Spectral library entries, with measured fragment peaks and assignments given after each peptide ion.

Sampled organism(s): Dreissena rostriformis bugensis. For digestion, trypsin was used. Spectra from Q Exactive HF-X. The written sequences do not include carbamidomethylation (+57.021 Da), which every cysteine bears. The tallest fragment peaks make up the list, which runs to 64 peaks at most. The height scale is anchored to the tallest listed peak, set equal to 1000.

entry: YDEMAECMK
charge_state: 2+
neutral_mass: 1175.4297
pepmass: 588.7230
m_z: [102.055, 104.053, 110.071, 120.081, 129.065, 129.102, 130.087, 136.076, 141.102, 147.113, 157.096, 169.097, 171.113, 175.119, 186.124, 201.105, 201.124, 204.134, 217.134, 226.118, 229.099, 231.149, 233.093, 241.134, 245.077, 245.128, 248.160, 251.103, 257.161, 258.161, 278.153, 279.097, 303.203, 361.116, 376.233, 386.219, 404.229, 408.139, 438.180, 502.739, 512.247, 521.273, 563.259, 567.226, 586.762, 595.271, 595.772, 638.264, 679.815, 692.298, 737.353, 769.303, 779.335, 794.375, 875.410, 890.362, 898.348, 908.377, 961.436, 962.439, 1007.447, 1013.376, 1064.466, 1190.536]
intensity: [38, 45, 120, 75, 34, 1000, 119, 416, 105, 180, 33, 132, 81, 84, 232, 49, 39, 221, 51, 50, 44, 62, 88, 33, 34, 58, 48, 94, 81, 35, 44, 138, 66, 43, 44, 77, 291, 55, 95, 40, 59, 34, 95, 40, 49, 108, 208, 137, 35, 56, 48, 82, 269, 43, 41, 58, 57, 233, 54, 69, 61, 81, 184, 69]
ion: ["E immonium", "M immonium", null, null, null, "y1-H2O+", "y1-NH3+", "Y immonium", null, "y1+", null, null, null, null, null, null, null, null, null, null, null, null, null, null, null, null, null, "a2+", null, null, "y2+", "b2+", null, "internal AEC", null, null, null, "b3+", "y3+", null, null, null, null, "y4+", null, null, null, "y5+", null, null, null, "y6+", null, null, null, null, "y7+", null, null, null, null, "y8+", null, null]
Conf.: 0.99

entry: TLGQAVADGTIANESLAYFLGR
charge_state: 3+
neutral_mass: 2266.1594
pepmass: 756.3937
m_z: [120.081, 129.102, 136.076, 143.118, 158.092, 169.060, 171.112, 175.119, 181.097, 186.087, 187.071, 187.144, 201.123, 215.138, 216.098, 226.082, 232.139, 244.093, 256.093, 257.125, 272.160, 292.129, 299.172, 301.516, 311.140, 313.113, 315.130, 327.129, 344.145, 345.224, 356.192, 365.183, 400.218, 410.204, 436.222, 440.214, 453.243, 458.231, 471.253, 492.292, 497.240, 505.266, 552.311, 557.328, 570.324, 641.352, 655.354, 726.392, 795.395, 839.475, 878.438, 896.450, 897.436, 914.450, 926.508, 1009.534, 1055.557, 1056.547, 1113.643, 1152.563, 1169.598, 1171.606, 1223.614, 1240.630]
intensity: [189, 56, 262, 81, 71, 66, 67, 124, 70, 215, 62, 514, 69, 271, 52, 65, 272, 134, 55, 112, 91, 70, 102, 65, 55, 79, 67, 74, 80, 194, 63, 62, 95, 72, 64, 53, 100, 61, 127, 443, 55, 91, 102, 60, 158, 78, 731, 1000, 84, 439, 88, 241, 129, 167, 741, 67, 229, 108, 183, 87, 336, 68, 100, 261]
ion: ["F immonium", null, "Y immonium", "internal LG-CO", "y1-NH3+", null, "internal LG", "y1+", null, "internal GQ", "internal AD", "a2+", "internal SL", "b2+", "internal NE-CO", "internal NE-H2O", "y2+", "internal NE", null, "internal GQA", "b3+", null, "internal LGQ", null, "internal YF", null, "internal ANE", null, null, "y3+", "internal GQAV", null, "b4+", null, null, null, "b5-H2O+", null, "b5+", "y4+", null, null, "b6-H2O+", null, "b6+", null, "y5+", "y6+", "b9-H2O+", "y7+", null, "b10-H2O+", "b10-NH3+", "b10+", "y8+", "b11-H2O+", "y9+", null, null, "y10-NH3+", "y10+", null, "y11-NH3+", "y11+"]
Conf.: 0.99

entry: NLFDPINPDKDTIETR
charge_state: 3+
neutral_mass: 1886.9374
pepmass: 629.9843
m_z: [101.071, 110.071, 120.081, 129.102, 136.076, 141.102, 145.097, 147.113, 155.118, 157.097, 159.092, 173.092, 173.128, 175.119, 183.113, 183.149, 185.165, 200.139, 201.123, 205.101, 211.144, 213.087, 213.160, 228.134, 233.097, 244.131, 272.170, 275.208, 276.167, 299.139, 316.162, 325.187, 359.157, 375.203, 387.130, 472.290, 533.238, 537.775, 543.818, 586.283, 587.309, 594.796, 619.341, 684.427, 688.416, 699.864, 734.367, 757.379, 787.481, 830.474, 830.911, 831.420, 862.458, 863.459, 900.569, 976.409, 1015.597, 1026.518, 1045.652, 1074.541, 1086.628, 1091.424, 1171.559, 1188.579]
intensity: [66, 101, 332, 281, 223, 63, 405, 153, 138, 150, 67, 483, 157, 167, 238, 274, 112, 1000, 160, 156, 185, 88, 64, 254, 94, 89, 65, 79, 242, 74, 63, 270, 168, 70, 96, 90, 67, 151, 125, 83, 107, 188, 199, 69, 118, 483, 153, 74, 232, 94, 100, 123, 184, 217, 160, 87, 169, 188, 73, 568, 273, 105, 72, 155]
ion: [null, null, "F immonium", null, null, null, null, null, null, null, null, null, null, "y1+", null, null, null, "a2+", null, null, null, null, null, "b2+", null, null, null, null, "y2+", null, null, "internal PIN", "internal DKD", "b3+", null, null, null, "y9++", null, "y10-NH3++", null, "y10++", "y5+", null, null, "y12++", "y6+", "y13++", null, null, "y14++", "y14++ isotope", "y7+", null, null, null, null, null, null, "y9+", null, null, "y10-NH3+", "y10+"]
Conf.: 0.99

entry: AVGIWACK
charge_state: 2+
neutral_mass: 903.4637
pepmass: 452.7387
m_z: [110.071, 116.983, 120.081, 121.973, 123.989, 129.102, 130.086, 132.978, 133.043, 134.026, 134.993, 136.076, 141.102, 143.118, 147.113, 150.970, 153.945, 155.960, 159.076, 159.091, 160.043, 169.097, 171.113, 175.119, 178.053, 178.965, 187.071, 189.998, 192.014, 192.999, 196.976, 197.128, 205.976, 210.025, 223.987, 224.971, 225.025, 228.134, 232.074, 241.997, 258.123, 288.203, 289.133, 290.117, 307.143, 313.222, 357.192, 378.180, 418.152, 422.214, 428.228, 532.267, 533.263, 564.259, 588.263, 605.310, 632.369, 662.371, 676.343, 677.341, 734.364, 736.395, 773.397, 807.436]
intensity: [46, 17, 38, 17, 34, 81, 27, 50, 27, 17, 169, 17, 21, 644, 59, 70, 31, 81, 22, 122, 41, 25, 193, 44, 109, 18, 22, 22, 18, 46, 27, 21, 40, 454, 353, 37, 58, 96, 26, 1000, 21, 36, 41, 19, 274, 26, 88, 159, 37, 22, 63, 18, 26, 233, 18, 17, 16, 20, 25, 29, 278, 15, 22, 15]
ion: [null, null, null, null, null, "y1-H2O+", "y1-NH3+", null, "C(cam) immonium", null, null, null, null, "a2+", "y1+", null, null, null, null, "W immonium", null, null, "b2+", null, null, null, null, null, null, null, null, null, null, null, null, null, null, "b3+", null, null, null, null, "y2-H2O+", "y2-NH3+", "y2+", null, "internal GIW", "y3+", "internal WAC", null, "internal GIWA", null, null, "y4+", null, null, null, null, null, "y5+", "y6+", null, null, null]
Conf.: 0.99